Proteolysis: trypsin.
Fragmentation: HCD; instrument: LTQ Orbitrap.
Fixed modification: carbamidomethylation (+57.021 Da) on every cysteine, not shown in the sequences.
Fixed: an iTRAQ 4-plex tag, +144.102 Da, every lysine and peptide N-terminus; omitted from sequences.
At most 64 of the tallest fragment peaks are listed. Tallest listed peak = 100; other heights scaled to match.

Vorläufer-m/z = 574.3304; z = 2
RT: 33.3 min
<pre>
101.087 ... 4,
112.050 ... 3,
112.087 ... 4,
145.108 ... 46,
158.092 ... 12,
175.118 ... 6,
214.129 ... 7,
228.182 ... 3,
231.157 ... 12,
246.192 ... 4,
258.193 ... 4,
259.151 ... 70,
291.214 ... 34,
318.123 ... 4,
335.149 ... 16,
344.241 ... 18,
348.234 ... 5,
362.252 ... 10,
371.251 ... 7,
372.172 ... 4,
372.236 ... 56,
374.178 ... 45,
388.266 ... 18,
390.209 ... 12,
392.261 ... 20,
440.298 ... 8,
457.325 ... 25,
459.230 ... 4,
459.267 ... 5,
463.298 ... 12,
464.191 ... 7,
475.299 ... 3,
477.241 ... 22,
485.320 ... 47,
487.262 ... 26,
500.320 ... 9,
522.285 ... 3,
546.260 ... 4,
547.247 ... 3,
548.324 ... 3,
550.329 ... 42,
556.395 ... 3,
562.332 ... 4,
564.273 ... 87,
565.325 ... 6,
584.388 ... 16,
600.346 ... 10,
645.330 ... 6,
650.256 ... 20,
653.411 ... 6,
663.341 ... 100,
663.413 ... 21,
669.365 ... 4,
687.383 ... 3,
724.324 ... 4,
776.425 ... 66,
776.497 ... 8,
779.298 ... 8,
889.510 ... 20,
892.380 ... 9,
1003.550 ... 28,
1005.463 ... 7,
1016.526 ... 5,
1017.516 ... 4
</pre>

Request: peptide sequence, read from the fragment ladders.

The precursor at m/z 574.3304, charge 2+, has a neutral mass of 1146.646 Da.

y-ion ladder, read starting at the C-terminus, from H2O plus a proton (19.018):
y1 175.118: +156.100 = R
y 390.209: +215.091 = perhaps N + T, or Q + S (order unknown)
y 477.241: +87.032 = S
y 564.273: +87.032 = S
y 663.341: +99.068 = V
y 776.425: +113.084 = L/I
y 889.510: +113.085 = L/I
MH+ minus the last y ion: 258.14 = N with the terminal +144.10

The b series is read from the N-terminus and starts from a proton (1.007):
b1 259.151: +258.144 = N with the terminal +144.10
b2 372.236: +113.085 = L/I
b3 485.320: +113.084 = L/I
b4 584.388: +99.068 = V

What the steps support is NLLVSS[215.091]R; they leave the rest open. L stands for leucine or isoleucine, which have the same mass.

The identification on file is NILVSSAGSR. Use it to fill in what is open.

The gap of 215.091 is AGS, calculated 215.091.
Total: 1146.648 Da calculated, 1146.646 Da from the precursor.

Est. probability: 0.99
Assigned peaks: 112.087 [imm R-NH3]; 145.108 [tag ion]; 158.092 [y1-NH3]; 175.118 [y1]; 231.157 [a1]; 259.151 [b1]; 344.241 [a2]; 372.236 [b2]; 390.209 [y4]; 457.325 [a3]; 459.230 [y5-H2O]; 477.241 [y5]; 485.320 [b3]; 546.260 [y6-H2O]; 547.247 [y6-NH3]; 556.395 [a4]; 564.273 [y6]; 565.325 [p-H2O++]; 584.388 [b4]; 645.330 [y7-H2O]; 653.411 [b5-H2O]; 663.341 [y7]; 776.425 [y8]; 889.510 [y9]